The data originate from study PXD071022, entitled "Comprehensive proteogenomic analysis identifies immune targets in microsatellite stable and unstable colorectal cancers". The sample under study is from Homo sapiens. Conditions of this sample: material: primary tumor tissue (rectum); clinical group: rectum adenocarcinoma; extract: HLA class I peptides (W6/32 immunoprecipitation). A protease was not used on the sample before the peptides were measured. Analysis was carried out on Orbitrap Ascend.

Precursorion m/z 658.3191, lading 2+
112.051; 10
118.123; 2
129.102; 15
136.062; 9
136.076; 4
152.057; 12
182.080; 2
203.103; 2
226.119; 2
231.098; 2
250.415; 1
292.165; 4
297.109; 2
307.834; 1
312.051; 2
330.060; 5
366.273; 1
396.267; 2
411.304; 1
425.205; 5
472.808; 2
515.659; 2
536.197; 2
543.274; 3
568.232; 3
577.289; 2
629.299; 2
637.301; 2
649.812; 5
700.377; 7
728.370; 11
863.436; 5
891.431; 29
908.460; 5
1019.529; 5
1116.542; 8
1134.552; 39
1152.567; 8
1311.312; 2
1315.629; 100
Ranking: {"TEQRNVYKDY": "almost certain"}
Mods: none; Monoisotopic mass: 1314.6204 Da; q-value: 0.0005; Observed mass: 1314.624 Da; Residues the ladder does not order: T1-E2, Q3-N5
Annotated peaks: y1 +Y 182.080 | y2 +D 297.109 | y3 +K 425.205 | y8 2+ 543.274 | b2 +TE 231.098 | b5 +QRN 629.299 | b6 +V 728.370 | b7 +Y 891.431 | b8 +K 1019.529 | b9 +D 1134.552 | b9-H2O 1116.542 | a2 203.103 | a6 700.377 | a7 863.436 | precursor-NH3 2+ 649.812 | precursor 1315.629 | Y immonium 136.076